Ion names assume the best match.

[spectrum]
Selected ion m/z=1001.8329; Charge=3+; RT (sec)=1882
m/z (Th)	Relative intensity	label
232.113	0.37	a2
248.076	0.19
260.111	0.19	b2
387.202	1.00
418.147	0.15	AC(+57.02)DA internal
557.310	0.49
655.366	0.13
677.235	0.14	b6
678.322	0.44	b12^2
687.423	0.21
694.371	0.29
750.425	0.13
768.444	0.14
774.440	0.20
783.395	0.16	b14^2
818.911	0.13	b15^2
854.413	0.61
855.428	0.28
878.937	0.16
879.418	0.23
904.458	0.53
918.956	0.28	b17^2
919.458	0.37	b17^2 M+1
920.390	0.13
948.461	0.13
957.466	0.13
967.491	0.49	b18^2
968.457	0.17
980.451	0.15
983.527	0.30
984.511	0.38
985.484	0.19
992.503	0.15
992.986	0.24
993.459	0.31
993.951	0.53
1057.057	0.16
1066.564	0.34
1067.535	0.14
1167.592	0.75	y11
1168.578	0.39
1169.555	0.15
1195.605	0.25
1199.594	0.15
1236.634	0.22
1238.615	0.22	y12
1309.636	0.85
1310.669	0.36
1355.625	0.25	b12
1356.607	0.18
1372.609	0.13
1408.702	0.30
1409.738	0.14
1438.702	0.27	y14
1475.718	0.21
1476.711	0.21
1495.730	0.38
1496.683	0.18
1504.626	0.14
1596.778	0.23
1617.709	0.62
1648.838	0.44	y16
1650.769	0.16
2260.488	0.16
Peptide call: C(+57.02)VAC(+57.02)DASKPTHKPIAEAPSAFTLGSEMK
Posterior probability: 90%
PTMs: carbamidomethylation on C1 and carbamidomethylation on C4; Chemical formula: C128H207N35O42S3; Calculated monoisotopic mass: 3002.4300 Da; Precursor mass error: +15.6 ppm; Cleavages seen: 8 of 27; Protein: E3 SUMO-protein ligase RanBP2 (RANBP2, P49792); Residues: 1801-1828; Species: Homo sapiens; Observed mass: 3002.477 Da
Probably co-isolated: SC(+57.02)C(+57.02)TSVNEVIC(+57.02)HGIPDR/2 at m/z 1002.46, with y3 387.20, y5 557.31, y6 694.37, y9 1066.56, y10 1195.61, b14 1617.71

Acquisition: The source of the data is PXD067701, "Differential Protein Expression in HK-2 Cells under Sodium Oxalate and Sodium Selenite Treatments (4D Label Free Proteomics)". The sample is from Homo sapiens. Conditions of this sample: strain: HK-2; material: cells; treatment: sodium oxalate. The digesting enzyme was trypsin. Spectra from Q Exactive, fragmentation method HCD.